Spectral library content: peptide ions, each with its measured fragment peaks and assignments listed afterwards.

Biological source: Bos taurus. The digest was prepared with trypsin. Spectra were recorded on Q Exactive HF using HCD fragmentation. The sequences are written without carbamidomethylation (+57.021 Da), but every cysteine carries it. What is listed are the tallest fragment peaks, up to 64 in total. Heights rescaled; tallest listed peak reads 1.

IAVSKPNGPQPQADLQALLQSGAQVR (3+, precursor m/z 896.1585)
141.102:0.096
147.113:0.121
157.134:0.129 a2
169.097:0.183
175.119:0.224 y1
185.129:0.311 b2
216.134:0.264 internal SK
226.118:0.151 internal PQ
240.135:0.181 internal AVS-H2O
258.145:0.178 internal AVS
274.186:0.115 y2
276.155:0.233
284.124:0.115
284.197:0.100 b3
297.157:0.144 internal PQA
371.229:0.096 b4
375.223:0.151 b8-H2O 2+
402.246:0.305 y3
412.183:0.231 internal PQAD
473.285:0.114 y4
494.235:0.152 internal PNGPQ
499.323:0.094 b5
530.305:0.421 y5
531.293:0.444
601.318:0.176
617.338:0.710 y6
622.326:0.105
644.373:0.539
653.322:0.097 internal PQADLQ
658.342:0.540
676.902:0.102
677.400:0.143
709.359:0.156
728.374:0.083 y7-NH3
745.396:0.975 y7
751.312:0.090
751.819:0.138
757.455:0.750
786.835:0.149
787.342:0.180
815.850:0.081
847.959:0.094 y16 2+
848.467:0.109 y16 2+ M+1
850.344:0.099
858.478:0.991 y8
858.959:0.087
859.503:0.280
870.541:1.000
899.399:0.086
899.895:0.125
969.615:0.241
971.565:0.542 y9
992.553:0.358 b10
1042.600:0.583 y10
1056.637:0.218
1113.664:0.647
1170.658:0.327 y11
1184.701:0.352
1255.732:0.081
1283.748:0.099 y12
1333.540:0.306
1352.788:0.231
1398.766:0.083 y13
1469.819:0.098 y14
Confidence: secure, 99%